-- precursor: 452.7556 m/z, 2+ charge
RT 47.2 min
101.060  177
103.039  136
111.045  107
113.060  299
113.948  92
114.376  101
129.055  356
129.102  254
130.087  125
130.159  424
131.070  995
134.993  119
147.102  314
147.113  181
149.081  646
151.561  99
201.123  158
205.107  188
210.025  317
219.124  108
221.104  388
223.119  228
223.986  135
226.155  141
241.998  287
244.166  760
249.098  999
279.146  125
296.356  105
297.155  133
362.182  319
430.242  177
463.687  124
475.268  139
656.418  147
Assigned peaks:
129.10 y1-H2O
130.09 y1-NH3
147.11 y1
221.10 a2
226.16 y2-H2O
244.17 y2
249.10 b2
362.18 b3
430.24 y3
475.27 b4
656.42 y5
Peptide matches:
1. (pyro)-QHILWPK 0.99
PTMs: cyclisation to pyroglutamate on the N-terminus; Calculated mass: 903.4967 Da; Mass error: -0.0 ppm; Matched intensity: 39%; Source protein: Tetratricopeptide repeat protein 17 (TTC17, Q96AE7); Location: 496-502; Neutral mass: 903.497 Da

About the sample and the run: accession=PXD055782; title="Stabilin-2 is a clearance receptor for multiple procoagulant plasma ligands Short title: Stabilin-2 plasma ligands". Source species: Homo sapiens. Proteolysis was carried out with trypsin. Run on Q Exactive, fragmented with HCD.